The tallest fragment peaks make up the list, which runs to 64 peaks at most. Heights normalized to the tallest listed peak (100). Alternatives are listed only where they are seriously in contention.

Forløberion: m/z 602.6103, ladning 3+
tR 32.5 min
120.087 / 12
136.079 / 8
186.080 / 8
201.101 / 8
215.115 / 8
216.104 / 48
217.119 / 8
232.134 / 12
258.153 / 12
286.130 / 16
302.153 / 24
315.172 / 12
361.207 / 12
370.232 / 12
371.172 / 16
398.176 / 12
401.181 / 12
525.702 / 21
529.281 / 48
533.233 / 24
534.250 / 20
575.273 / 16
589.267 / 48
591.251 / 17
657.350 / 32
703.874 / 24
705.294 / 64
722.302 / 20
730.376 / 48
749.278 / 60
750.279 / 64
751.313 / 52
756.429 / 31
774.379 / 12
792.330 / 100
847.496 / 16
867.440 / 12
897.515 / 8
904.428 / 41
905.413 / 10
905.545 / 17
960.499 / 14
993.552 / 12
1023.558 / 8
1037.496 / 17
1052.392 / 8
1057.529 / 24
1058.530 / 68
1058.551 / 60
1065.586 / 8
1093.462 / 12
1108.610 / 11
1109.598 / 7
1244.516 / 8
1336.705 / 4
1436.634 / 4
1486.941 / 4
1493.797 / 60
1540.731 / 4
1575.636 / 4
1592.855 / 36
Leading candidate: RQC(+57.02)SGC(+57.02)PGM(+15.99)VSFYIK
Assignment confidence: fairly confident
Competing matches: none
Molecular formula: C76H120N22O23S3; Share of listed intensity explained: 16%; Bond coverage: 4 of 14; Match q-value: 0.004
Fragment matches: [(525.70, "b9^2"), (529.28, "y9^2"), (657.35, "y5"), (749.28, "b6"), (756.43, "y6"), (960.50, "y8"), (1057.53, "y9")]

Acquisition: enzyme=trypsin.